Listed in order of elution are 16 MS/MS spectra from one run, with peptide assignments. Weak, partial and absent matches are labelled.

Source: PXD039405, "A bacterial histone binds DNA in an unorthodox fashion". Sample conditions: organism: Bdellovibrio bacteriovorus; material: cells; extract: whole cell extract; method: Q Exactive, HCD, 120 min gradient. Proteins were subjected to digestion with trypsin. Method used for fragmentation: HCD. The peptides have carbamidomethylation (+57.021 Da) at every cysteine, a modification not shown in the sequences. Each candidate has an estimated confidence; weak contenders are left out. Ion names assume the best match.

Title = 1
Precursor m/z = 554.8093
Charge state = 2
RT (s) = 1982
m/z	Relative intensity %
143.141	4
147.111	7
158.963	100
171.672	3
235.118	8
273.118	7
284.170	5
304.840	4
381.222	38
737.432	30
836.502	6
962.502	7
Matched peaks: 147.11 y(1), 235.12 int PH, 273.12 b(3), 284.17 y(2), 381.22 y(3), 737.43 y(6), 836.50 y(7), 962.50 b(9)
Potential peptides:
1. ASNVDLKPHK	near certain
Molecular formula: C48H81N15O15

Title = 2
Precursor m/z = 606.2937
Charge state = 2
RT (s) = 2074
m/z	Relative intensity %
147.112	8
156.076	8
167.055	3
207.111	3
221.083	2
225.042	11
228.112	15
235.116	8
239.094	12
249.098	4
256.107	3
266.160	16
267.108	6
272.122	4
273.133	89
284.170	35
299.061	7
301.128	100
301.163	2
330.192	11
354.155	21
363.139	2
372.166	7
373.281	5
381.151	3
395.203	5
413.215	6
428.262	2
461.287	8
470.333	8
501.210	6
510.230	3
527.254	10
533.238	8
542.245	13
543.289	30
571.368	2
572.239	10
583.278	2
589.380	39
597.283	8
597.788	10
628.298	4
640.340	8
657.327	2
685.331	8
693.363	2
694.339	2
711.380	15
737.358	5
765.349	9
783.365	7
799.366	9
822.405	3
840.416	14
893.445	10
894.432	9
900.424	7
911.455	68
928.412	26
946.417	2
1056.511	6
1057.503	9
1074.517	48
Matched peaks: 147.11 y(1), 249.10 int EH-H2O, 266.16 y(2)-H2O, 267.11 int EH, 272.12 int AEA, 273.13 a(2), 284.17 y(2), 301.13 b(2), 354.16 b(3)-H2O, 363.14 int NEH-H2O, 372.17 b(3), 381.15 int NEH, 395.20 y(3)-H2O, 413.22 y(3), 501.21 b(4), 510.23 y(4)-NH3, 527.25 y(4), 533.24 b(9)^2, 572.24 b(5), 597.28 precursor-H2O^2, 597.79 precursor-H2O^2+i, 640.34 y(5), 685.33 b(6), 693.36 y(6)-H2O, 711.38 y(6), 799.37 b(7), 822.41 y(7)-H2O, 840.42 y(7), 893.45 y(8)-H2O, 894.43 y(8)-NH3, 900.42 a(8), 911.46 y(8), 928.41 b(8), 1056.51 y(9)-H2O, 1057.50 y(9)-NH3, 1074.52 y(9)
Potential peptides:
1. HYAEALNEHK	near certain
Molecular formula: C53H78N16O17

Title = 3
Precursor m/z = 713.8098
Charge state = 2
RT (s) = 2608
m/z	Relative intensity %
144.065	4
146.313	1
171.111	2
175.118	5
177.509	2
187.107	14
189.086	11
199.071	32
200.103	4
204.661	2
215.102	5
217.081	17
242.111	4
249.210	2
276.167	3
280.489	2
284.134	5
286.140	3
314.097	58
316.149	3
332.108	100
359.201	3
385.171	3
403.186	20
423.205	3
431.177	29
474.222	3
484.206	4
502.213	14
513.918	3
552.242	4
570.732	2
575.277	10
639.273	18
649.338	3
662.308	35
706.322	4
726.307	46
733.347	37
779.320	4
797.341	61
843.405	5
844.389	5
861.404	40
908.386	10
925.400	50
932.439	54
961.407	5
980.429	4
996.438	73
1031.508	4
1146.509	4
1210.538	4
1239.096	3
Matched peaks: 171.11 int VA, 175.12 y(1), 187.11 int DV-CO, 189.09 a(2), 199.07 b(2)-H2O, 200.10 int AQ, 215.10 int DV, 217.08 b(2), 276.17 y(2), 286.14 int DVA, 314.10 b(3)-H2O, 316.15 int TDV, 332.11 b(3), 359.20 y(3)-CH4SO, 423.21 y(3), 431.18 b(4), 474.22 a(5), 484.21 b(5)-H2O, 502.21 b(5), 552.24 y(4), 575.28 y(5)-CH4SO, 639.27 y(5), 662.31 y(6)-CH4SO, 726.31 y(6), 733.35 y(7)-CH4SO, 797.34 y(7), 861.40 y(8)-CH4SO, 908.39 y(8)-NH3, 925.40 y(8), 932.44 y(9)-CH4SO, 996.44 y(9), 1031.51 y(10)-CH4SO, 1210.54 y(11)
Potential peptides:
1. DTDVAQASSEM(ox)TR	near certain
Molecular formula: C54H91N17O26S

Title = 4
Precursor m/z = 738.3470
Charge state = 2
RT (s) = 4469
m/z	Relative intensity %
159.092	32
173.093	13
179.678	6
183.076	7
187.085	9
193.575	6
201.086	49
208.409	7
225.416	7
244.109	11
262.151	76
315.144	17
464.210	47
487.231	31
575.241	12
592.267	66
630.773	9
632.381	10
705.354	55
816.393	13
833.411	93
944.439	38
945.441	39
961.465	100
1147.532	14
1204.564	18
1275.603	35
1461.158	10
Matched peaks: 159.09 Imm-W, 173.09 a(2), 183.08 b(2)-H2O, 201.09 b(2), 244.11 int GW, 262.15 y(2), 315.14 int WQ, 464.21 y(4), 575.24 y(5)-NH3, 592.27 y(5), 705.35 y(6), 816.39 y(7)-NH3, 833.41 y(7), 944.44 y(8)-NH3, 945.44 y(8)-NH3+i, 961.47 y(8), 1147.53 y(9), 1204.56 y(10), 1275.60 y(11)
Potential peptides:
1. AEAGWQQLQSDSR	near certain
Molecular formula: C61H94N20O23

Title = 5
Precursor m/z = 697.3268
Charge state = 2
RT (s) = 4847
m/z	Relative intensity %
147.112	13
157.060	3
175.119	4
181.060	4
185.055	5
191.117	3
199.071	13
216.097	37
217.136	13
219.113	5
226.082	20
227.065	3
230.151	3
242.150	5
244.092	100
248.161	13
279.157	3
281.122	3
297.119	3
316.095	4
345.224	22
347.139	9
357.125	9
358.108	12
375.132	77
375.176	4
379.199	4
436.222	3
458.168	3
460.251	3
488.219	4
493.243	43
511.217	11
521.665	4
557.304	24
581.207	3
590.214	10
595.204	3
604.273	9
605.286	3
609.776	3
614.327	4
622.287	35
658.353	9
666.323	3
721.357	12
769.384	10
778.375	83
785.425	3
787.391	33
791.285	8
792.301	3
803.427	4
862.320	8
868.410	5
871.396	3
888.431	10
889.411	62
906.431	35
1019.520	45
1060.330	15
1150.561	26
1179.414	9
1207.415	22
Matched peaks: 147.11 y(1), 216.10 a(2), 226.08 b(2)-H2O, 227.07 b(2)-NH3, 230.15 y(2)-H2O, 242.15 int LQ, 244.09 b(2), 248.16 y(2), 347.14 a(3), 357.13 b(3)-H2O, 358.11 b(3)-NH3, 375.13 b(3), 379.20 y(3), 436.22 y(4), 488.22 b(4), 493.24 y(5), 604.27 y(6)-H2O, 622.29 y(6), 721.36 y(7), 778.38 y(8), 888.43 y(9)-H2O, 889.41 y(9)-NH3, 906.43 y(9), 1019.52 y(10), 1150.56 y(11)
Potential peptides:
1. NEMLQGVEGGMTK	near certain
Molecular formula: C56H96N16O21S2

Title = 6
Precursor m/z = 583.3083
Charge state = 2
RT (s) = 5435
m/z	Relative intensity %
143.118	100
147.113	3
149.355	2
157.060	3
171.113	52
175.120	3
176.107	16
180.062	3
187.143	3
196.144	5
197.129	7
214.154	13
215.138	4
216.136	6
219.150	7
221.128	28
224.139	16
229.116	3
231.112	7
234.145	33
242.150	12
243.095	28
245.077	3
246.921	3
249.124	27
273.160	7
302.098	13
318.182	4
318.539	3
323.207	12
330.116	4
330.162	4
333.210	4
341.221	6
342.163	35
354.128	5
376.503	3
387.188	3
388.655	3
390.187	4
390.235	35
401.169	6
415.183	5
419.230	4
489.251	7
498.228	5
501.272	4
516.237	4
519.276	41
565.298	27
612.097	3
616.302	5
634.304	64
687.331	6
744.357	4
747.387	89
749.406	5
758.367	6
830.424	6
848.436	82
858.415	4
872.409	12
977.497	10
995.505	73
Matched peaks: 143.12 a(2), 147.11 y(1), 171.11 b(2), 187.14 int TL-CO, 197.13 int TL-H2O, 215.14 int TL, 216.14 y(2)-H2O, 221.13 int FT-CO, 231.11 int FT-H2O, 234.15 y(2), 245.08 int DE, 249.12 int FT, 302.10 int DEG, 318.18 b(3), 333.21 y(3), 390.24 y(4), 401.17 int DEGV, 415.18 int LDEG, 419.23 b(4), 489.25 y(9)-H2O^2, 501.27 y(5)-H2O, 519.28 y(5), 634.30 y(6), 747.39 y(7), 758.37 b(7)-H2O, 830.42 y(8)-H2O, 848.44 y(8), 977.50 y(9)-H2O, 995.51 y(9)
Potential peptides:
1. AVFTLDEGVSK	near certain
Molecular formula: C52H84N12O18

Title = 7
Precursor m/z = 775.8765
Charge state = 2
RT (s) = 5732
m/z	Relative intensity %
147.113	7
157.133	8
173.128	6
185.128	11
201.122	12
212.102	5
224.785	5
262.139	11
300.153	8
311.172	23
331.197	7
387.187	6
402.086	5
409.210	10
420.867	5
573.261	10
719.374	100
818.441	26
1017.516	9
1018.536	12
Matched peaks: 147.11 y(1), 157.13 a(2), 185.13 b(2), 212.10 int PN, 262.14 y(2), 300.15 b(3), 311.17 int VPN, 387.19 b(4), 409.21 y(3), 719.37 y(6), 818.44 y(7)
Potential peptides:
1. LADSM(ox)AQVPNVFDK	near certain
Molecular formula: C67H107N17O23S

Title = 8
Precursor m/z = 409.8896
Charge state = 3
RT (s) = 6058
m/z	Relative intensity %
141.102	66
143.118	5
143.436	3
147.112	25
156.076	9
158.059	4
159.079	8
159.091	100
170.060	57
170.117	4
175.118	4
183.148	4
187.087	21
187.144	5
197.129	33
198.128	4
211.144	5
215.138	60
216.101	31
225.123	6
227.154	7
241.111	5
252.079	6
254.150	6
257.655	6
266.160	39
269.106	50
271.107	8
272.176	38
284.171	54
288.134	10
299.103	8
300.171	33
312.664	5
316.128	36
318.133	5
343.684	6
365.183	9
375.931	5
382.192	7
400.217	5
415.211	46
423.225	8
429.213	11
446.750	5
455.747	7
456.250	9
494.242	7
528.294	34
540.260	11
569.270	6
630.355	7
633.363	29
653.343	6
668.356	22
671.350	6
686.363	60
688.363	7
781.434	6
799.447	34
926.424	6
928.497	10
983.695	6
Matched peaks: 147.11 y(1), 159.09 Imm-W, 187.14 int TI-CO, 197.13 int TI-H2O, 215.14 int TI, 241.11 int MH-CO, 266.16 y(2)-H2O, 269.11 int MH, 272.18 a(2), 284.17 y(2), 288.13 int WE-CO, 300.17 b(2), 316.13 int WE, 343.68 y(6)^2, 382.19 int IMH, 415.21 y(3), 429.21 b(3), 455.75 y(8)-H2O^2, 528.29 y(4), 668.36 y(6)-H2O, 686.36 y(6), 781.43 y(7)-H2O, 799.45 y(7), 928.50 y(8)
Potential peptides:
1. LWEIGTIMHK	near certain
Molecular formula: C57H90N14O14S

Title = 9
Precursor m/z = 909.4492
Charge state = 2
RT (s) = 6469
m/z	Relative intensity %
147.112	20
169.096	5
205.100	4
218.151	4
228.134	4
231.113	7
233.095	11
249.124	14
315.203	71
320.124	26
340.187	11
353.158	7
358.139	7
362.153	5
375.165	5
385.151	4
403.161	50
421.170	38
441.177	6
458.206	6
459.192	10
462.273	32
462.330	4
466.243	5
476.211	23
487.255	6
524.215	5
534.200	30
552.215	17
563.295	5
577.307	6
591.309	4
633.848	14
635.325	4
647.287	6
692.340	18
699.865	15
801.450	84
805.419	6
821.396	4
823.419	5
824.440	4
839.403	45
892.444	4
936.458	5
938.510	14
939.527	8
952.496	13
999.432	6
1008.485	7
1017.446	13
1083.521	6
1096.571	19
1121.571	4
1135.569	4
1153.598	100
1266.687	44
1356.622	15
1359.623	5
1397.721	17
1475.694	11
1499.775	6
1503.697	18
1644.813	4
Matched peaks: 147.11 y(1), 169.10 int PA, 205.10 int TM-CO, 218.15 y(2), 228.13 int IGG, 231.11 int FT-H2O, 233.10 int TM, 249.12 int FT, 315.20 y(3), 320.12 b(3), 340.19 int PIE, 353.16 int GGTH, 403.16 b(4)-H2O, 421.17 b(4), 462.27 y(4), 487.26 int PIEF, 524.22 a(5), 534.20 b(5)-H2O, 552.22 b(5), 577.31 y(11)^2, 591.31 y(5), 633.85 y(12)^2, 647.29 b(6)-H2O, 801.45 y(7), 823.42 y(15)^2, 938.51 y(8), 999.43 b(10)-H2O, 1017.45 b(10), 1096.57 y(10), 1153.60 y(11), 1266.69 y(12), 1356.62 b(13), 1397.72 y(13), 1475.69 a(14), 1503.70 b(14)
Potential peptides:
1. GDFTMIGGTHPIEFPAK	near certain
Molecular formula: C83H124N20O24S

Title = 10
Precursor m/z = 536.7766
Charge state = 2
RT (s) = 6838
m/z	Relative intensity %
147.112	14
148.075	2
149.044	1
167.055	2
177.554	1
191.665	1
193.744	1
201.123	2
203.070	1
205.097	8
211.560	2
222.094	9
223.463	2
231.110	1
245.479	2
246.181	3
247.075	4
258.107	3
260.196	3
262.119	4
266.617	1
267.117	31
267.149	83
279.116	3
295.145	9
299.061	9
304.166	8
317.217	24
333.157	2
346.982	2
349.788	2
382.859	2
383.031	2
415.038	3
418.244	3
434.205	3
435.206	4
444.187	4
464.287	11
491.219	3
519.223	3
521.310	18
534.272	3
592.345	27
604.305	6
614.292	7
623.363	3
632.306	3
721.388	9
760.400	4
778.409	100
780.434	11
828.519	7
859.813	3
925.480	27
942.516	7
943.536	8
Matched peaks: 147.11 y(1), 205.10 int FG, 258.11 int GEA, 260.20 y(2), 262.12 int GFG, 267.15 a(2), 295.15 b(2), 317.22 y(3), 333.16 int AGFG, 464.29 y(4), 521.31 y(5), 592.35 y(6), 721.39 y(7), 760.40 y(8)-H2O, 778.41 y(8), 925.48 y(9)
Potential peptides:
1. FFGEAGFGLK	near certain
Molecular formula: C53H73N11O13

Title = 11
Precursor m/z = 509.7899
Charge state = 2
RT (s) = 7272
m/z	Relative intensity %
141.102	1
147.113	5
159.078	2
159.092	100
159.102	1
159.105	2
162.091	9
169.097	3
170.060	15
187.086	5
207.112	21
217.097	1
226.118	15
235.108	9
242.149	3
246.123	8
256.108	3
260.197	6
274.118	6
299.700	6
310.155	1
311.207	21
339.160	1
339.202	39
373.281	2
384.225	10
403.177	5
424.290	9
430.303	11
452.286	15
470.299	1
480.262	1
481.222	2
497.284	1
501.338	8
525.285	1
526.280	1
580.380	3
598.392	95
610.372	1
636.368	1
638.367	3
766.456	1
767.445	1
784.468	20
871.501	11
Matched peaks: 141.10 int PA-CO, 147.11 y(1), 159.09 Imm-W, 169.10 int PA, 207.11 a(2), 217.10 b(2)-H2O, 226.12 int PAG, 235.11 b(2), 242.15 int AGL, 246.12 int SW-CO, 256.11 int SW-H2O, 260.20 y(2), 274.12 int SW, 299.70 y(6)^2, 339.20 int PAGL, 373.28 y(3), 384.23 y(7)-NH3^2, 403.18 b(3)-H2O, 430.30 y(4), 452.29 int PAGLI, 501.34 y(5), 598.39 y(6), 767.45 y(7)-NH3, 784.47 y(7), 871.50 y(8)
Potential peptides:
1. FSWPAGLIK	near certain
Molecular formula: C51H75N11O11

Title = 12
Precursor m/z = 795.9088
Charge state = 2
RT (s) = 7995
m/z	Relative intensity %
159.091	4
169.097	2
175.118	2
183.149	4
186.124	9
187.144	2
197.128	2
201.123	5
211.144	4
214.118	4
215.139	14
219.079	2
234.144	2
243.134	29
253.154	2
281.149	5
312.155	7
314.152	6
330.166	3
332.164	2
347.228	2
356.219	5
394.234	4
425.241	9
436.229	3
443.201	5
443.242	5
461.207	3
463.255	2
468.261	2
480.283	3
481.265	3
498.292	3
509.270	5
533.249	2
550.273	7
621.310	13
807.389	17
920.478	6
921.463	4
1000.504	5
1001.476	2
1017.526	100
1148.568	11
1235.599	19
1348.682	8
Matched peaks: 159.09 Imm-W, 175.12 y(1), 183.15 int PL-CO, 201.12 int LS, 211.14 int PL, 215.14 a(2), 219.08 int SM, 243.13 b(2), 312.16 int ELS-H2O, 314.15 int LSM-H2O, 330.17 int ELS, 332.16 int LSM, 356.22 b(3), 425.24 b(4)-H2O, 436.23 y(4), 461.21 int ELSM, 468.26 int PLWA, 509.27 y(9)^2, 533.25 y(5)-NH3, 550.27 y(5), 621.31 y(6), 807.39 y(7), 920.48 y(8), 1000.50 y(9)-NH3, 1017.53 y(9), 1148.57 y(10), 1235.60 y(11), 1348.68 y(12)
Potential peptides:
1. LELSMPLWANGFGR	near certain
Molecular formula: C73H111N19O19S

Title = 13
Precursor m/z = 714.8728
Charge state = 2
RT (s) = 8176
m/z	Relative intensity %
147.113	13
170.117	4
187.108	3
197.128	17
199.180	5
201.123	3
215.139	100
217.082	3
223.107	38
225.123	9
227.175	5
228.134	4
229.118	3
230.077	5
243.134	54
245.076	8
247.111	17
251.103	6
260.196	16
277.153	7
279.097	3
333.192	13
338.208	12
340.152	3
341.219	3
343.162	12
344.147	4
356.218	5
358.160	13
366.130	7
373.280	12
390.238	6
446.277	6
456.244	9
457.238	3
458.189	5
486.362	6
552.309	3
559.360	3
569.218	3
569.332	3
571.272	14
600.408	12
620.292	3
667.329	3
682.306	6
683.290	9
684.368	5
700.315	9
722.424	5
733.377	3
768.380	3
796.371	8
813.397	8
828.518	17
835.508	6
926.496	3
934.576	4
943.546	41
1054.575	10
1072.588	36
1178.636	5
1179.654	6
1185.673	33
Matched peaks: 147.11 y(1), 223.11 a(2), 251.10 b(2), 333.19 y(2), 366.13 b(3), 446.28 y(3), 559.36 y(4), 722.42 y(5), 835.51 y(6), 934.58 y(7), 1178.64 y(9)
Potential peptides:
1. SYDEVLYLIWK	very likely
Molecular formula: C70H101N13O19
Further peaks fit a co-eluting peptide: EILEDLDNLILK [z=2] - 243.13 b(2), 260.20 y(2), 356.22 b(3), 373.28 y(3), 486.36 y(4), 600.41 y(5), 828.52 y(7), 943.55 y(8), 1072.59 y(9), 1185.67 y(10)

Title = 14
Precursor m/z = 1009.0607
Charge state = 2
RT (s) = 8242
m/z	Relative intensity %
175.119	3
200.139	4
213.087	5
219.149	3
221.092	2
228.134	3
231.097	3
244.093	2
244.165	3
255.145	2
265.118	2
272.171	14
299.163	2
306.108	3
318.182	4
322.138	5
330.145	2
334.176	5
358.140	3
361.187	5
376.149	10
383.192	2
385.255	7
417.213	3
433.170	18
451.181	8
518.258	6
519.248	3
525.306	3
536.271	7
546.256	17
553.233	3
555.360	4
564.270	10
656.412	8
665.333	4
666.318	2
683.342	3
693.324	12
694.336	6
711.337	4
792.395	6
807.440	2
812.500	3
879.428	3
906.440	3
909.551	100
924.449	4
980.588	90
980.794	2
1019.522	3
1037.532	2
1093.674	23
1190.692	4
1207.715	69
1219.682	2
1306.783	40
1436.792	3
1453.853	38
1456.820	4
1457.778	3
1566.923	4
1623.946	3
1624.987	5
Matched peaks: 175.12 y(1), 200.14 int NI-CO, 213.09 b(2)-H2O, 221.09 int YG, 228.13 int NI, 231.10 b(2), 255.15 y(2)-NH3, 265.12 int TY, 272.17 y(2), 318.18 int GLF, 322.14 int TYG, 334.18 int YGL, 361.19 int FVN, 376.15 b(3)-H2O, 385.26 y(3), 433.17 b(4)-H2O, 451.18 b(4), 525.31 int PGVTGL, 536.27 a(5), 546.26 b(5)-H2O, 555.36 y(5), 564.27 b(5), 656.41 y(6), 683.34 a(6), 693.32 b(6)-H2O, 711.34 b(6), 792.40 b(7)-H2O, 812.50 y(8), 906.44 b(8)-H2O, 909.55 y(9), 924.45 b(8), 980.59 y(10), 1019.52 b(9)-H2O, 1037.53 b(9), 1093.67 y(11), 1190.69 y(12)-NH3, 1207.72 y(12), 1306.78 y(13), 1453.85 y(14), 1566.92 y(15), 1623.95 y(16)
Potential peptides:
1. ETYGLFVNIAPGVTGLLPR	near certain
Molecular formula: C94H149N23O26

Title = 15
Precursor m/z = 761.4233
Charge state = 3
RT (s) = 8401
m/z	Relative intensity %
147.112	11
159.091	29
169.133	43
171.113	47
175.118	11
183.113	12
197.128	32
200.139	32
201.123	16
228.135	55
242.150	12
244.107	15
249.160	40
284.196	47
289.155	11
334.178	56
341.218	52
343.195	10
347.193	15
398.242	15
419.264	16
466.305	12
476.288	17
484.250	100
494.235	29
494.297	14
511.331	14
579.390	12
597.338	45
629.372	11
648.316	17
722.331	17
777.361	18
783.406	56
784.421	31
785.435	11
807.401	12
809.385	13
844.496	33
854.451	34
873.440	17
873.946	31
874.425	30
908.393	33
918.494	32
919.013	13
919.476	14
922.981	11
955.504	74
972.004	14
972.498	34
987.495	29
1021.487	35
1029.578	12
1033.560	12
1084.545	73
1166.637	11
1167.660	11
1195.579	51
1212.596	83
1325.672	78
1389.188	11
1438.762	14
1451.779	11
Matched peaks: 147.11 y(1), 159.09 Imm-W, 171.11 b(2), 200.14 int LN-CO, 228.14 int LN, 242.15 int LQ, 284.20 b(3), 334.18 int GLY, 341.22 int LLN, 347.19 y(3), 398.24 int GLLN, 484.25 y(4), 597.34 y(5), 783.41 y(6), 844.50 b(8), 854.45 y(7), 918.49 y(16)^2, 955.50 y(8), 1084.55 y(9), 1195.58 y(10)-NH3, 1212.60 y(10), 1325.67 y(11), 1438.76 y(12)
Potential peptides:
1. LGLYGLLNLLQETAWIHAEK	near certain
Molecular formula: C107H168N26O29

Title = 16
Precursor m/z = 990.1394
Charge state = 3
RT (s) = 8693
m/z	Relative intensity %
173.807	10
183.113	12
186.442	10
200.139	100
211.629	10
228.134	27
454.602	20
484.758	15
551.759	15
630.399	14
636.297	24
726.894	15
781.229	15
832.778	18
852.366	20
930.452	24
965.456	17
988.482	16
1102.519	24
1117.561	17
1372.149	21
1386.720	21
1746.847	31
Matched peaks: 200.14 a(2), 228.13 b(2), 551.76 y(9)^2, 636.30 y(5), 852.37 y(7), 965.46 y(8), 1102.52 y(9), 1117.56 y(20)^2
Potential peptides:
1. NITDYGAFIDLGGMDGLLHITDMSWGR	toss-up